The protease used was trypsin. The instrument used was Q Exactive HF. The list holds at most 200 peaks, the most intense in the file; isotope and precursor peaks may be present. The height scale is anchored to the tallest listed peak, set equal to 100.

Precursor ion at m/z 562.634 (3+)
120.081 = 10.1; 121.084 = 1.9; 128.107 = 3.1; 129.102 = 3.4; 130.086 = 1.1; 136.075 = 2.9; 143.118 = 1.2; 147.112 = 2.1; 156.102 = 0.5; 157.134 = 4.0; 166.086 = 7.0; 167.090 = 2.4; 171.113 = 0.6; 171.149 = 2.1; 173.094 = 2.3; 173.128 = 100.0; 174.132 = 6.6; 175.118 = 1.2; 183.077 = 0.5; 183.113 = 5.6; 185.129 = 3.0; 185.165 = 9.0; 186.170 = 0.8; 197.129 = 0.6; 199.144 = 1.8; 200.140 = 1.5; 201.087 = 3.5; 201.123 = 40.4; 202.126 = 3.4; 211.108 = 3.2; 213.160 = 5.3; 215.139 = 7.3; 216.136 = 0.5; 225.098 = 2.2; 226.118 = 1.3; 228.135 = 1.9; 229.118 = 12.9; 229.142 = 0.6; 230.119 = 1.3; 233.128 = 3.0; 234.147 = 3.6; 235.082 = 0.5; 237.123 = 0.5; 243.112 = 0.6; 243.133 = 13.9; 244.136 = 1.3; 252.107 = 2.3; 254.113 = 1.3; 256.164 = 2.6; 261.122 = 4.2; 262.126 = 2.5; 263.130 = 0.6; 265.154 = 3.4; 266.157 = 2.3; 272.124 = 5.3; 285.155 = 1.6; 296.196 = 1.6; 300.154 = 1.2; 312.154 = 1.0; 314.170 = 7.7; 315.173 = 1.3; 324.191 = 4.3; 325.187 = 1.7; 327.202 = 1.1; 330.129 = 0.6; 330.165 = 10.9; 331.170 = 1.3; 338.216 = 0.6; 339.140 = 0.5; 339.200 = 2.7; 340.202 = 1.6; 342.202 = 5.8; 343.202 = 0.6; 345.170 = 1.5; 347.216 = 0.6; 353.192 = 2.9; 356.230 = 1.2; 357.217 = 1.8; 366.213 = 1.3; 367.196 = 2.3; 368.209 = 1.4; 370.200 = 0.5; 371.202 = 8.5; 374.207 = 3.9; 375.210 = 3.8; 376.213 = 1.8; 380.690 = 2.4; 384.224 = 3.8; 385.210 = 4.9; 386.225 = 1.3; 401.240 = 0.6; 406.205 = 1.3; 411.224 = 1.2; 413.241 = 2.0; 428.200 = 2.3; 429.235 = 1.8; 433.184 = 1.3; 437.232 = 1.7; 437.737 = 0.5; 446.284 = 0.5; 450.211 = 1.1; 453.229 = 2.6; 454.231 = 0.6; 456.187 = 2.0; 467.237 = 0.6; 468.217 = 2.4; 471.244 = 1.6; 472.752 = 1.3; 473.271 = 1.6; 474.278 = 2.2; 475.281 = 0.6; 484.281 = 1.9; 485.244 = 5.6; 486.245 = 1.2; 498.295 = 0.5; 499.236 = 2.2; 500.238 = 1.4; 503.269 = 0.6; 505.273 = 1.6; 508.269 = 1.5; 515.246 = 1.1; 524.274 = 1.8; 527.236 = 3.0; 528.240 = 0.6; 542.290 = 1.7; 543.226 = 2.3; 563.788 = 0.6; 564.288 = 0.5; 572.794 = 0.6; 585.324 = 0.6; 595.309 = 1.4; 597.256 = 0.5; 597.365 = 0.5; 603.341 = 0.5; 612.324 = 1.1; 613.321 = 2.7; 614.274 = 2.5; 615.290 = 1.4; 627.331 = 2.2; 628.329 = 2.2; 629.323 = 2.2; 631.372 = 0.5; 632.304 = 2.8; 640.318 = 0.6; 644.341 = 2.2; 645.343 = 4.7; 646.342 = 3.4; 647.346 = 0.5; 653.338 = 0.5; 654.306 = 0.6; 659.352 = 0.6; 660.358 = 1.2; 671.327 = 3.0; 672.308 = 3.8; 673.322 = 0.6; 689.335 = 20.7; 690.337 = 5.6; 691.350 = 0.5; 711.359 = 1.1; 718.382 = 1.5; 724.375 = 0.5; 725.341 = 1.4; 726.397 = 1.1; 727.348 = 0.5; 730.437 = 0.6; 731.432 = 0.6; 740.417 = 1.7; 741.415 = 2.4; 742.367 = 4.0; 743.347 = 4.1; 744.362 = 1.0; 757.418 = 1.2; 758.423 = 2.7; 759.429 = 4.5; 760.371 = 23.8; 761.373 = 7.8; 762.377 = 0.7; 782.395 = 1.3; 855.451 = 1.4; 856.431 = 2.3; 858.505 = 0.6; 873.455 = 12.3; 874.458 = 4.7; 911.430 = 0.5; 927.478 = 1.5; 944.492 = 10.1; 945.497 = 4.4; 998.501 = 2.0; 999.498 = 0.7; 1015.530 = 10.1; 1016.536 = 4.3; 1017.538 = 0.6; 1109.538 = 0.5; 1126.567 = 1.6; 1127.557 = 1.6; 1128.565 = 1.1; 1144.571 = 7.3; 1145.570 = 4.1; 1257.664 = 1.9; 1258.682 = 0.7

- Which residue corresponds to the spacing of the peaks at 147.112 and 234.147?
  That is a gap of 87.035, so it matches serine (S) (residue mass 87.032).

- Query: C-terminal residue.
  K (lysine).

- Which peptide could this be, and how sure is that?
  SLEVIEAALAGFNHSK [high]

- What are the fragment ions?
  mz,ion
120.08,immonium F
121.08,immonium F 13C
129.10,y1-H2O
130.09,y1-NH3
147.11,y1
157.13,int. AL-CO
173.13,a2
174.13,a2 13C
183.08,int. EA-H2O
183.11,b2-H2O
185.13,int. AL
185.17,int. VI-CO
186.17,int. VI-CO 13C
201.09,int. EA
201.12,b2
202.13,b2 13C
211.11,int. EV-H2O
213.16,int. VI
215.14,int. LE-CO
216.14,y2-H2O
225.10,int. HS
229.12,int. EV
230.12,int. EV 13C
234.15,y2
243.13,int. LE
244.14,int. LE 13C
252.11,int. NH
254.11,int. EAA-H2O
256.16,int. AAL
272.12,int. EAA
312.15,b3-H2O
314.17,int. IEA
315.17,int. IEA 13C
324.19,int. LEV-H2O
327.20,int. AALA
330.17,b3
331.17,b3 13C
339.14,int. NHS
342.20,int. LEV
343.20,int. LEV 13C
345.17,y6++
353.19,y3-H2O
371.20,y3
380.69,y7++
385.21,int. IEAA
401.24,a4
411.22,b4-H2O
413.24,int. VIEA
429.24,b4
437.23,y8++
437.74,y8++ 13C
467.24,y4-H2O
468.22,y4-NH3
471.24,int. EVIE
472.75,y9++
485.24,y4
486.25,y4 13C
508.27,y10++
572.79,y11++
615.29,y5-NH3
671.33,y6-H2O
672.31,y6-NH3
689.34,y6
690.34,y6 13C
742.37,y7-H2O
743.35,y7-NH3
760.37,y7
761.37,y7 13C
762.38,y7 13C2
855.45,y8-H2O
856.43,y8-NH3
873.46,y8
874.46,y8 13C
944.49,y9
945.50,y9 13C
998.50,y10-NH3
999.50,y10-NH3 13C
1015.53,y10
1016.54,y10 13C
1017.54,y10 13C2
1126.57,y11-H2O
1144.57,y11
1145.57,y11 13C
1257.66,y12

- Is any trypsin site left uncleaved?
  No site was missed.